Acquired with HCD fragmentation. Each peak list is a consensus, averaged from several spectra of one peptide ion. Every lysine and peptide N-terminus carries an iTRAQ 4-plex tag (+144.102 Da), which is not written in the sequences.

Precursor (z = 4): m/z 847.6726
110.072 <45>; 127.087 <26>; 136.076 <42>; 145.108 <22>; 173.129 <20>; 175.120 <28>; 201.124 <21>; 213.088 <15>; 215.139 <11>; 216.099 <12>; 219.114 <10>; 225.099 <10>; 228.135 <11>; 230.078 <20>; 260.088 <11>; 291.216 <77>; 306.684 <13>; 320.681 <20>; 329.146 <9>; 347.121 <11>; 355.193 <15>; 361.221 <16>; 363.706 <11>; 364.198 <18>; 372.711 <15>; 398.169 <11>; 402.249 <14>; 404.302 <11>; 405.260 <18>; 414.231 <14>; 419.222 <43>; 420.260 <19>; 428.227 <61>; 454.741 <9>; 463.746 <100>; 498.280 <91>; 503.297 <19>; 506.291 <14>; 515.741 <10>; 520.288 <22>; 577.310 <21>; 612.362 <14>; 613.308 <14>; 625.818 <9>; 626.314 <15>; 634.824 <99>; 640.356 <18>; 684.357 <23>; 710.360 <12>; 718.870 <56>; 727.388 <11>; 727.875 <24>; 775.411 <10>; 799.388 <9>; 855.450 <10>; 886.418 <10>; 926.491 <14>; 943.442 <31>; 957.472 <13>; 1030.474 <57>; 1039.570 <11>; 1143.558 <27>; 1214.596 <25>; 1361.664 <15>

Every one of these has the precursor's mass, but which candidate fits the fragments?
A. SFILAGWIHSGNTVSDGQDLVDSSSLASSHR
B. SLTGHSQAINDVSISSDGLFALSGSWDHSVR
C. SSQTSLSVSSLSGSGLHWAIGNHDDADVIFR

B, which is SLTGHSQAINDVSISSDGLFALSGSWDHSVR. Number of matched b and y ions: 1 for A, 28 for B and 1 for C.

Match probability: 0.99
Assigned peaks:
y1 175.120
y3 361.221
y4 498.280
y5 613.308
y6 799.388
y7 886.418
y8 943.442
y9 1030.474
y9++ 515.741
y10 1143.558
y11 1214.596
y12 1361.664
b4 503.297
b5 640.356
b5++ 320.681
b6 727.388
b6++ 364.198
b7 855.450
b7++ 428.227
b8 926.491
b8++ 463.746
b9 1039.570
b9++ 520.288
b10++ 577.310
b11++ 634.824
b12++ 684.357
b13++ 727.875
b18++ 957.472
b6-H2O++ 355.193
b7-H2O++ 419.222
b8-H2O++ 454.741
b11-H2O++ 625.818
b11-NH3++ 626.314
b13-H2O++ 718.870
b14-H2O++ 775.411
a5 612.362
SI-CO internal 173.129
SI internal 201.124
LT internal 215.139
SQ internal 216.099
FA internal 219.114
HS internal 225.099
IN internal 228.135
ND internal 230.078
SDG internal 260.088
NDV internal 329.146
SSDG internal 347.121
Imm-H 110.072
cleaved tag 145.108